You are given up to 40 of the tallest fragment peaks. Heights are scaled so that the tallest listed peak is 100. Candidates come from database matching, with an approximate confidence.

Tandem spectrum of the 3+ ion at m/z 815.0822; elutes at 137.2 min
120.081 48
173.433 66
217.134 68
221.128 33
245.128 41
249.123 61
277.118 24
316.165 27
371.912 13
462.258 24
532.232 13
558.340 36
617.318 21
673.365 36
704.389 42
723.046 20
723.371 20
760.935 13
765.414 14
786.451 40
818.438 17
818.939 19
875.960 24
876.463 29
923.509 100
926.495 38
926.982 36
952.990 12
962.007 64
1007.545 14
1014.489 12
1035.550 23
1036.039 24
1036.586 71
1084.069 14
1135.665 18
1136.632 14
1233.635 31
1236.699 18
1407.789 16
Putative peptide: FEPFATDDLGNTVIHLDQALAR
Chance of being right: 99%
Chemical formula: C109H167N29O35
Precursor error: +2.8 ppm
Bonds covered: 15 of 21
Protein match: Pericentriolar material 1 protein (Pcm1, Q9R0L6)
Protein positions: 1500-1521
Labelled peaks: 923.509 [y8] | 1036.586 [y9] | 217.134 [int PF-28] | 962.007 [y18^2] | 249.123 [a2] | 120.081 [immonium F] | 704.389 [y13^2] | 245.128 [int PF] | 786.451 [y7] | 926.495 [y17^2] | 558.340 [y5] | 673.365 [y6] | 876.463 [y16^2 13C] | 316.165 [int PFA] | 277.118 [b2] | 462.258 [y8^2] | 875.960 [y16^2] | 1035.550 [y19^2] | 723.046 [y20^3] | 818.939 [y15^2 13C] | 1135.665 [y10] | 1236.699 [y11] | 818.438 [y15^2] | 1407.789 [y13] | 1084.069 [y20^2] | 760.935 [y14^2] | 952.990 [y18-18^2]

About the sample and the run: Species sampled: Mus musculus. Sample details: material: testis lysate; treatment: SLX/SLXL1 antibody immunoprecipitation. Digest: trypsin. MS/MS fragmentation: HCD.